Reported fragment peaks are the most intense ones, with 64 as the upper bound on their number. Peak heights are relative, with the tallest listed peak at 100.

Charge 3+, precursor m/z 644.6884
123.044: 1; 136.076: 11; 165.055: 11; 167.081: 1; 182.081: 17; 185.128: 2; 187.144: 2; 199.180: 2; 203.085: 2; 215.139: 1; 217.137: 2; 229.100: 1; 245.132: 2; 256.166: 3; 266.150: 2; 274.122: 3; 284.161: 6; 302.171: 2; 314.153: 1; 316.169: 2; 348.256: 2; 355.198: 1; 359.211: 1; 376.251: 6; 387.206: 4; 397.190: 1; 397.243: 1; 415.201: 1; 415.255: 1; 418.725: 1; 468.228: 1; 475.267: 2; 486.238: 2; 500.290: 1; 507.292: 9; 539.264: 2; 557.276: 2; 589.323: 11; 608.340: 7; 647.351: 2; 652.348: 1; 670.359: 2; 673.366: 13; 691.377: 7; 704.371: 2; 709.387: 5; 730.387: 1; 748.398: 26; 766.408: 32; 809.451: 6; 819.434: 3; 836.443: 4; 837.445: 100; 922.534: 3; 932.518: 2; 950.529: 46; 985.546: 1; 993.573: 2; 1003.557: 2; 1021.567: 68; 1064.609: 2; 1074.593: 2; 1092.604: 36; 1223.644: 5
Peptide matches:
1. (tmtpro)-AMTTGAIAAMLSTILY 99%
Mods: a TMTpro tag on the N-terminus | Molecular formula: C80[13C]7H147N17[15N]2O25S2 | Monoisotopic mass: 1931.0432 Da | Mass error: +0.1 ppm | Intensity explained: 85% | Bonds covered: 11 of 15 | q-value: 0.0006 | Protein's organism: Rattus norvegicus | Specificity: one end was not made by the enzyme | Order not fixed by the main ion series: L11-L15
Peak identities:
m/z 182.081: y1
m/z 376.251: b1
m/z 507.292: b2
m/z 608.340: b3
m/z 709.387: b4
m/z 766.408: b5
m/z 837.445: b6
m/z 950.529: b7
m/z 1021.567: b8
m/z 1092.604: b9
m/z 1223.644: b10
m/z 691.377: b4-H2O
m/z 748.398: b5-H2O
m/z 819.434: b6-H2O
m/z 932.518: b7-H2O
m/z 1003.557: b8-H2O
m/z 1074.593: b9-H2O
m/z 348.256: a1
m/z 809.451: a6
m/z 922.534: a7
m/z 993.573: a8
m/z 1064.609: a9
m/z 185.128: internal AI
m/z 187.144: internal TI-CO
m/z 203.085: internal AM
m/z 215.139: internal TI
m/z 217.137: internal ML-CO
m/z 245.132: internal ML
m/z 256.166: internal AIA
m/z 274.122: internal AAM
m/z 284.161: internal LST-H2O
m/z 302.171: internal LST
m/z 316.169: internal AML
m/z 387.206: internal IAAM
m/z 415.255: internal LSTI
m/z 136.076: Y immonium

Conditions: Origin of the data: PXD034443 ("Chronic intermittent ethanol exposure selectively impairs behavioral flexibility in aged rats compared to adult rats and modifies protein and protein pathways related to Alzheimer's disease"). Source species: Rattus norvegicus. Enzymatic digestion was performed using trypsin. The experiment used Q Exactive HF as its mass spectrometer.